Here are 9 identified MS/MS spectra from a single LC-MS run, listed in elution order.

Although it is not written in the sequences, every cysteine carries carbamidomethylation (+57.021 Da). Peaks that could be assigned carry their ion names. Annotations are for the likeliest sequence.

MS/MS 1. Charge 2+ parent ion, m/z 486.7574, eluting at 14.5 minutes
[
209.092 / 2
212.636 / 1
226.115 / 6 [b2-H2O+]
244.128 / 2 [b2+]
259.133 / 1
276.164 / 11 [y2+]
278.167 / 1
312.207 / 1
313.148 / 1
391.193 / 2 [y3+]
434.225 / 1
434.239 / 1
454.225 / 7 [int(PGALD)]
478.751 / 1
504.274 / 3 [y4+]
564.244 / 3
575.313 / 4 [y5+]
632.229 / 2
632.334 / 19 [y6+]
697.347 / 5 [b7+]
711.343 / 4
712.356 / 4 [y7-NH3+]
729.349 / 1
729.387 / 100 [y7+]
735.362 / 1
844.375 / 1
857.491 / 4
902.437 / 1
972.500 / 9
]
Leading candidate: DKPGALDTR
Confidence: 0.99
Bond coverage: 6 of 8
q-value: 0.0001
Measured neutral mass: 971.500 Da

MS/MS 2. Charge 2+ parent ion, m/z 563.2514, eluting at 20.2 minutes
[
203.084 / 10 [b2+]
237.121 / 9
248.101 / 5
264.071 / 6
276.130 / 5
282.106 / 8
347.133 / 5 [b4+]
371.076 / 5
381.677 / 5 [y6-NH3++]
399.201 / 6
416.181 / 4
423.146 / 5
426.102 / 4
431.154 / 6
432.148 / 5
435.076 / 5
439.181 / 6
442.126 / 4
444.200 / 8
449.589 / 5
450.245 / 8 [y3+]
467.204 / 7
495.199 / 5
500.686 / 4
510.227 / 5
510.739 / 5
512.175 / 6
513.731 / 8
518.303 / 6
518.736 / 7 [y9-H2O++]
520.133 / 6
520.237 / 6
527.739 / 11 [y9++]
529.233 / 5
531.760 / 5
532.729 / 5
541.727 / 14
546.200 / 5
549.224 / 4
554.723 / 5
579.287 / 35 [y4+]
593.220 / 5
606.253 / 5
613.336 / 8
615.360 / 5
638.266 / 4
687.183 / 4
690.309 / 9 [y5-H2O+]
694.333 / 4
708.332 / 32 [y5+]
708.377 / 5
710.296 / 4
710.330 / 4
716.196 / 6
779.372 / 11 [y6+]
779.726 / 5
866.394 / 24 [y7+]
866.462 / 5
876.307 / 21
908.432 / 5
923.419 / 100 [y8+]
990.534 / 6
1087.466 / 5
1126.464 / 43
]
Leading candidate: AMGSAEEFQR
Confidence: 0.99
Bond coverage: 7 of 9
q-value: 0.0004
Measured neutral mass: 1124.488 Da

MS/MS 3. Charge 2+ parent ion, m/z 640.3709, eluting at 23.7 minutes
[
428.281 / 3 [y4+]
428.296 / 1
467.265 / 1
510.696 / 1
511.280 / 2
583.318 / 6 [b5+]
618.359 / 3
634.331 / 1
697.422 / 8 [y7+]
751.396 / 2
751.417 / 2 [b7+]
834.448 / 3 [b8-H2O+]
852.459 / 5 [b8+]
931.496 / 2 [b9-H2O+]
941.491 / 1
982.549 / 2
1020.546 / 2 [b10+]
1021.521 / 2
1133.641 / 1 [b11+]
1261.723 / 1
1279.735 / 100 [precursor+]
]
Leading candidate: IRTPDPATPALK
Confidence: 0.90
Bond coverage: 5 of 11
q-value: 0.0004
Measured neutral mass: 1278.727 Da

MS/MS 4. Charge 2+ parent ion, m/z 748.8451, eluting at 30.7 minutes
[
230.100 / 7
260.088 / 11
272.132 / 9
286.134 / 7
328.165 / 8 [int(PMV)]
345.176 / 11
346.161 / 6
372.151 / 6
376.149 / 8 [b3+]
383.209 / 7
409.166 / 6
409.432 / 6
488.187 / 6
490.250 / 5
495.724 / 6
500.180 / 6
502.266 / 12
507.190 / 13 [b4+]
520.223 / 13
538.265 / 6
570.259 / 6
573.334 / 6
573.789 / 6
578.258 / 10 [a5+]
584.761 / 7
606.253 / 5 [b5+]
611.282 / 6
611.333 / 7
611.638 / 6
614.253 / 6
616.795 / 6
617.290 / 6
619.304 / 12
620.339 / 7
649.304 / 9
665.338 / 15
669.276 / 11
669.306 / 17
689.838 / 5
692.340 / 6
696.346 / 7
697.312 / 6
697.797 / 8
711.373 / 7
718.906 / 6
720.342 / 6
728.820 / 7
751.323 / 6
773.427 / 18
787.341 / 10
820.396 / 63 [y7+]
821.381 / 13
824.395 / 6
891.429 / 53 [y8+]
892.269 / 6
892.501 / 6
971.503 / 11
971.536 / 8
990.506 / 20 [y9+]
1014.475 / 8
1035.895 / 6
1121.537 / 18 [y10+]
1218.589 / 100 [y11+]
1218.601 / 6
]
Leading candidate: DYPMVAPNYAEAR
Confidence: 0.90
Bond coverage: 5 of 12
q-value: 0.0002
Measured neutral mass: 1495.676 Da

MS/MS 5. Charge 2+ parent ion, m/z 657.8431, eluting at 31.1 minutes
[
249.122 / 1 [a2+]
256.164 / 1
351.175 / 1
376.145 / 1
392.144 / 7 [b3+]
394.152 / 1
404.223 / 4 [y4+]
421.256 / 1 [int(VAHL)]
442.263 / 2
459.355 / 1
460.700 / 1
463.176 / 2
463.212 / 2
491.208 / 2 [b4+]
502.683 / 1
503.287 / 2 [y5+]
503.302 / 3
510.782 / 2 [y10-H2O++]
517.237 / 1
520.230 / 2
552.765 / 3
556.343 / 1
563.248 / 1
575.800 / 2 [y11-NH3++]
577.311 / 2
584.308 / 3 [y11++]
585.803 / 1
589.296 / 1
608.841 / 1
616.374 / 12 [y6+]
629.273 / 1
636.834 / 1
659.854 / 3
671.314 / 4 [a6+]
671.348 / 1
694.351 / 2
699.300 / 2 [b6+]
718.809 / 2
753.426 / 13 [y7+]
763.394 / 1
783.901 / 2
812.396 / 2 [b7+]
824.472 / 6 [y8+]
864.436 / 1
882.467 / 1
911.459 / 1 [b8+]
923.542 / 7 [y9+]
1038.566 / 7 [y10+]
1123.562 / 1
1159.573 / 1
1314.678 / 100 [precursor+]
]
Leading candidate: FEDVAHLVAGTR
Confidence: 0.99
Bond coverage: 8 of 11
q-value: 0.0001
Measured neutral mass: 1313.672 Da

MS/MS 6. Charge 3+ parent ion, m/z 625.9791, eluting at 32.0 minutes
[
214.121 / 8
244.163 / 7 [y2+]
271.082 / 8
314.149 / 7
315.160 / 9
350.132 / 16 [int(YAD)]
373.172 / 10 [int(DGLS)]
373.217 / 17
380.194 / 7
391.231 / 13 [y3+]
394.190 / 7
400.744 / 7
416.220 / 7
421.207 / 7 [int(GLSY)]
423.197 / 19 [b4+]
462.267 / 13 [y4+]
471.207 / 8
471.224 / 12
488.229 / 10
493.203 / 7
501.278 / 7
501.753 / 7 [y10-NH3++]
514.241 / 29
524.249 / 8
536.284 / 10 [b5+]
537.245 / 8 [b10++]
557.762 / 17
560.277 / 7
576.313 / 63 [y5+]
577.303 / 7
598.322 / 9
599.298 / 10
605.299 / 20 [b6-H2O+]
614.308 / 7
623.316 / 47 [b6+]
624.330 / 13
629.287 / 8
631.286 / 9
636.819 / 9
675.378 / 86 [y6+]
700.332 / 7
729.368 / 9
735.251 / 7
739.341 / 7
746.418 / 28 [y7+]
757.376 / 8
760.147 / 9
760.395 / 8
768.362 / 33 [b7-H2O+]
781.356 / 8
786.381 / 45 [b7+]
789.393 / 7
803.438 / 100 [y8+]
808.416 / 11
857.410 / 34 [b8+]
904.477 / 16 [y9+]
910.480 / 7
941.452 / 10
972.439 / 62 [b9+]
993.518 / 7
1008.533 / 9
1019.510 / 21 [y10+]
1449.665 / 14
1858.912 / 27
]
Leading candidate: LHDGLSYADTGAVNAFPK
Confidence: 0.99
Bond coverage: 13 of 17
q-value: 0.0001
Measured neutral mass: 1874.915 Da

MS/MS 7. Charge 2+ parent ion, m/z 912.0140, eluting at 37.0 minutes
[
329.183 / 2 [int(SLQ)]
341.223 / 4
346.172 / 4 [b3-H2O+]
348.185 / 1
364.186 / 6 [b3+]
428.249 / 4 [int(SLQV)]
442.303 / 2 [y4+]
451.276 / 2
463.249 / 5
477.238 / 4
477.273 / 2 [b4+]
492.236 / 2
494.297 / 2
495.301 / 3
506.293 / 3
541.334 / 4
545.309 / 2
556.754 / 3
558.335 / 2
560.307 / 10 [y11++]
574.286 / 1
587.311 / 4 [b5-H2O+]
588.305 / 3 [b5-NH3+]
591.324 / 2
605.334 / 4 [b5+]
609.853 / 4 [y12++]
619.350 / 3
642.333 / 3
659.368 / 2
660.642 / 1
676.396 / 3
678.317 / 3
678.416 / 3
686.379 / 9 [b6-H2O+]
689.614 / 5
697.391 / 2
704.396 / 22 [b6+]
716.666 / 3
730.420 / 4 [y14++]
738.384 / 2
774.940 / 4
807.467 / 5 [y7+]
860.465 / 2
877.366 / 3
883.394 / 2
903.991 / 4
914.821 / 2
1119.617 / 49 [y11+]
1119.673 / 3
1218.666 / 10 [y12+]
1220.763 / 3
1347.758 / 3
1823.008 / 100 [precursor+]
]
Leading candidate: IYSLQVPAGSLDHPVVK
Confidence: 0.90
Bond coverage: 6 of 16
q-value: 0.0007
Measured neutral mass: 1822.013 Da

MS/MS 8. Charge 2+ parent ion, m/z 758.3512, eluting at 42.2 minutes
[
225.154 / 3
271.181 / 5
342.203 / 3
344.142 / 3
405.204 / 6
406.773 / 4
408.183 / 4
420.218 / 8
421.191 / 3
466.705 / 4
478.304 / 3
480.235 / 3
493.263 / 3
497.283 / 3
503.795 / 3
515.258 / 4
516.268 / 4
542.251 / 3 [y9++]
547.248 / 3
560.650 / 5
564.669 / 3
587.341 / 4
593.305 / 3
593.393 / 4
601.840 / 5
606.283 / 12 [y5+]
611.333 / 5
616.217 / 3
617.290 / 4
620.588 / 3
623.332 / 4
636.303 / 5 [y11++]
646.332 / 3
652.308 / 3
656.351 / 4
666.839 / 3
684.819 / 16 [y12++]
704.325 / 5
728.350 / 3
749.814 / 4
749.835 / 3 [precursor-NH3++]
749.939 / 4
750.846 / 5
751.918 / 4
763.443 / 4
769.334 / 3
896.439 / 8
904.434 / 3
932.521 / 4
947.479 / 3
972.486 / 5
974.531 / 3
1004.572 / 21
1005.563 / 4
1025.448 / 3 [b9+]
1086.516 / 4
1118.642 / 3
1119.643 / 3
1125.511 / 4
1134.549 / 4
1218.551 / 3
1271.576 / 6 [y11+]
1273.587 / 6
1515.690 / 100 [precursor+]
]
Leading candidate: FPGMYNSLDALCK
Confidence: 0.90
Bond coverage: 5 of 12
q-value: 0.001
Measured neutral mass: 1514.688 Da

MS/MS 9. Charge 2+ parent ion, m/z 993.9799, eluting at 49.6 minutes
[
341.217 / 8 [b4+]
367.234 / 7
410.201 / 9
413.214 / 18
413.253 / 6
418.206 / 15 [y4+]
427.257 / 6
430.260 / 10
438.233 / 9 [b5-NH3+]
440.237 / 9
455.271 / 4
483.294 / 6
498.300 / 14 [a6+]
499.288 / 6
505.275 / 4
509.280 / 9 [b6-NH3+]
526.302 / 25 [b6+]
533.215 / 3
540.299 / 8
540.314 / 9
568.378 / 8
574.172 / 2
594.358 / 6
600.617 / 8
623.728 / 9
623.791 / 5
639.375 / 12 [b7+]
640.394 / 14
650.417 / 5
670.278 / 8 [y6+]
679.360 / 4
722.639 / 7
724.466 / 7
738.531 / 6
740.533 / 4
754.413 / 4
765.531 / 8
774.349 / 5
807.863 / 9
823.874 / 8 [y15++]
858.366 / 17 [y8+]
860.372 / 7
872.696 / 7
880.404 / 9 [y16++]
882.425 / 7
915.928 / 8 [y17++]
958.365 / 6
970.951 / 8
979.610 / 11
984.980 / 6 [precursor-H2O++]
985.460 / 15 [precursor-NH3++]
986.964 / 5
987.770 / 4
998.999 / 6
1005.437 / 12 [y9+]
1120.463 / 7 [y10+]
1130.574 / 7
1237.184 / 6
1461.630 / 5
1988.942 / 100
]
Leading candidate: GVAINALLDDFSTHDDGAR
Confidence: 0.99
Bond coverage: 10 of 18
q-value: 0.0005
Measured neutral mass: 1985.945 Da

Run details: Species of origin: Caulobacter vibrioides NA1000. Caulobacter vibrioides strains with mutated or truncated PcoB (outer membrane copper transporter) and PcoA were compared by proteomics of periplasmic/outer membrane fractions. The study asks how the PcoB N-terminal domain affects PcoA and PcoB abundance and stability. Experimental condition: strain: NA1000; medium: PYE. The protease here was trypsin. Acquisition instrument: timsTOF Pro.